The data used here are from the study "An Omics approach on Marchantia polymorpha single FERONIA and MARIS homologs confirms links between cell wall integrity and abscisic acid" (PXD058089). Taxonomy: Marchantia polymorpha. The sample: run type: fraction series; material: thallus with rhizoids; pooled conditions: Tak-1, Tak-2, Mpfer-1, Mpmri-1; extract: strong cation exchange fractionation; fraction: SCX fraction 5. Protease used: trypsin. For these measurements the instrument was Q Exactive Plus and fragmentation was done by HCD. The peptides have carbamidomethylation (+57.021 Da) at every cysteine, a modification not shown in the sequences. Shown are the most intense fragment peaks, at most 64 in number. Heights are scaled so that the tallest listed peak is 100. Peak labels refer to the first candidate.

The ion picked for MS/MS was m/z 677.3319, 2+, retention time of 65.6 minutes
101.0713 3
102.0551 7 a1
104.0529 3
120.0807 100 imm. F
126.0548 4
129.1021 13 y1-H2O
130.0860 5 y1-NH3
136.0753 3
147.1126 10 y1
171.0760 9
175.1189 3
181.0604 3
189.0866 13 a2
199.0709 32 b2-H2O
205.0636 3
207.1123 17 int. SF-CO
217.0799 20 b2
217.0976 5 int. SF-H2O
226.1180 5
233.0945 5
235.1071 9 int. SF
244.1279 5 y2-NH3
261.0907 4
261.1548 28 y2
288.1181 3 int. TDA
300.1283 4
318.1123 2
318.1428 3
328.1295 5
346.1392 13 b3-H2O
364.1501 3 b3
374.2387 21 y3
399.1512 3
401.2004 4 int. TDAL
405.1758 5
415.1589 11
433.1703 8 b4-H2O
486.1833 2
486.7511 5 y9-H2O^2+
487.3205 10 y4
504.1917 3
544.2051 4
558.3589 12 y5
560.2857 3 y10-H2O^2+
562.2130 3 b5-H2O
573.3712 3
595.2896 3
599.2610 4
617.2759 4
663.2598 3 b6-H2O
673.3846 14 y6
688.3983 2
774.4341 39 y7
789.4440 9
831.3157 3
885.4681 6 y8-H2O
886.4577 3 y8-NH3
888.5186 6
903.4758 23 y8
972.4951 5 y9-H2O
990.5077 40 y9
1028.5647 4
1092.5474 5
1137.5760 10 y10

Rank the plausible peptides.
ESFSETDALLNK
Certainty: confident

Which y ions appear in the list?
y1, y2, y3, y4, y5, y6, y7, y8, y9 and y10.

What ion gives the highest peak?
m/z 120.0807: imm. F, the immonium ion of phenylalanine.